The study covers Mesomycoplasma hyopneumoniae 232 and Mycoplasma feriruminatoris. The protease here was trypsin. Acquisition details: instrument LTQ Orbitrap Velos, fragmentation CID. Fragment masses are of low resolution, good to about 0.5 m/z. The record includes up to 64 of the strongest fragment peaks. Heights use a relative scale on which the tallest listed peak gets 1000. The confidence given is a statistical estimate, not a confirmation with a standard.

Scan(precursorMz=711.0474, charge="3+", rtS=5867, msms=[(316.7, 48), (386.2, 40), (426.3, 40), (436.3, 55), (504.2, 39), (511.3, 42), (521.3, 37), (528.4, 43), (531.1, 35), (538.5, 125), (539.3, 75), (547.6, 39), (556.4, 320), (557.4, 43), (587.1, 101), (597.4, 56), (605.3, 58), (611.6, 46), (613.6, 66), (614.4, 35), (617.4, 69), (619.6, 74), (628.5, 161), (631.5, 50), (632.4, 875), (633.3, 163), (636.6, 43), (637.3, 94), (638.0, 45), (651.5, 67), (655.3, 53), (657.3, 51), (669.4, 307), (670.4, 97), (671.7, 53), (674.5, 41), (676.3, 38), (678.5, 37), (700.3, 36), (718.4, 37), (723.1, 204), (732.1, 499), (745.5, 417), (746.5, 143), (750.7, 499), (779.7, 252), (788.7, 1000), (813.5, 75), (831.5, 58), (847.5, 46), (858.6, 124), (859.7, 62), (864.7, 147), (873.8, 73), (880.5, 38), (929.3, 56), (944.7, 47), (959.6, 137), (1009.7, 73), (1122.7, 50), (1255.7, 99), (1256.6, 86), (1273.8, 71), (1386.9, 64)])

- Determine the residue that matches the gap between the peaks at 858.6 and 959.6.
  For a gap of 101.0, the match is threonine (T), with residue mass 101.0.

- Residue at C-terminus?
  Lysine, written K.

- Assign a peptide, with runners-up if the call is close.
  SGLQGLLPNEYTLLPVSSDK
Estimated confidence: very high, 99%
Could also be: none in contention

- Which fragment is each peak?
  788.7 [y(14)++]; 632.4 [y(6)]; 732.1 [y(13)++]; 750.7 [b(14)++]; 745.5 [y(7)]; 556.4 [b(6)]; 669.4 [b(7)]; 779.7 [y(14)-H2O++]; 723.1 [y(13)-H2O++]; 633.3 [y(6) iso1]; 628.5 [b(12)-H2O++]; 864.7 [y(16)-H2O++]; 746.5 [y(7) iso1]; 959.6 [y(9)]; 538.5 [b(6)-H2O]; 858.6 [y(8)]; 587.1 [b(11)++]; 1255.7 [b(12)-H2O]; 670.4 [b(7) iso1]; 637.3 [b(12)++]; 1256.6 [b(12)-H2O iso1]; 1009.7 [b(10)]; 1273.8 [b(12)]; 617.4 [y(11)-H2O++]; 651.5 [b(7)-H2O]; 1386.9 [b(13)]; 859.7 [y(8) iso1]; 436.3 [y(4)]; 1122.7 [y(10)]; 316.7 [y(6)++]; 557.4 [b(6) iso1]; 528.4 [a(6)]; 426.3 [b(5)-NH3]; 386.2 [b(4)]; 880.5 [b(9)]

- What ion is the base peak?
  Ion y(14)++ is the peak at m/z 788.7: the last 14 residues (LPNEYTLLPVSSDK), charge 2+.

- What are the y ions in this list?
  y4, y6, y7, y8, y9, y10, y13 and y14.

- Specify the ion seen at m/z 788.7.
  m/z 788.7 is assigned as y(14)++, that is, the last 14 residues (LPNEYTLLPVSSDK), charge 2+.

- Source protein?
  P110 membrane protein (p110, Q600G1, Mesomycoplasma hyopneumoniae), residues 361 to 380.